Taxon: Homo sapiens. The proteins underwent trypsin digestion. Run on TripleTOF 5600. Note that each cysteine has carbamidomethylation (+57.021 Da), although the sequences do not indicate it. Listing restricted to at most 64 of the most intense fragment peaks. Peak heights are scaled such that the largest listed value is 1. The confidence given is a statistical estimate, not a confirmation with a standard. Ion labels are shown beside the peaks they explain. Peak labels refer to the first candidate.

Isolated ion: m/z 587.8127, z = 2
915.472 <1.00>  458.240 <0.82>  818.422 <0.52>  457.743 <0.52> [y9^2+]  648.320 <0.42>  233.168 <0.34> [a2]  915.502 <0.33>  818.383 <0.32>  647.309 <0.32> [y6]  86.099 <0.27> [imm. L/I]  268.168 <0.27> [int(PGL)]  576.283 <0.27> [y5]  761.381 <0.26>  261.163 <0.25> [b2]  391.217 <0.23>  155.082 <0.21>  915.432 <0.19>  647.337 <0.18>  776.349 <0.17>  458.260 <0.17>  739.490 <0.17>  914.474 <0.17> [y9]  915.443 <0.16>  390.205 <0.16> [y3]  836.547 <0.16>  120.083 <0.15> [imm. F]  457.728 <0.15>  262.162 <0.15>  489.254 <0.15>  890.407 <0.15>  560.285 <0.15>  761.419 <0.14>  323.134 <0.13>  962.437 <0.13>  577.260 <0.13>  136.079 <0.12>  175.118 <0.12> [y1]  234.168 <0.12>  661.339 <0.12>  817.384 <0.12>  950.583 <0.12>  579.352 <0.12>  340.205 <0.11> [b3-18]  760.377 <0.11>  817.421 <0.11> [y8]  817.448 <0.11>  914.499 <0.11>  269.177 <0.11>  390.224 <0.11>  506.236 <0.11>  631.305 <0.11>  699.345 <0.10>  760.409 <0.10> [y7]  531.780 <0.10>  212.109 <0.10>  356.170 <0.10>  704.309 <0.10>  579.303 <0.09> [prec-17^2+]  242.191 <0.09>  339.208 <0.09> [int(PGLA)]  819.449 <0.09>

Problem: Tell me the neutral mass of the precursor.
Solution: A neutral mass of 1173.611 Da follows from (m/z − 1.00728) × 2.

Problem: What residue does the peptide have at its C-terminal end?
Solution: R, that is, arginine.

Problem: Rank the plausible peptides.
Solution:
1. IFPGLAADQSR	99%

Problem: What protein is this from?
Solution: Beta-2-syntrophin (SNTB2, Q13425), residues 145 to 155.

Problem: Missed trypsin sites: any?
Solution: None were missed.

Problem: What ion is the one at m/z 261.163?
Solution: Identity of m/z 261.163: b2 - the first 2 residues (IF), charge 1+.

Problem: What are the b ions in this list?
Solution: b2.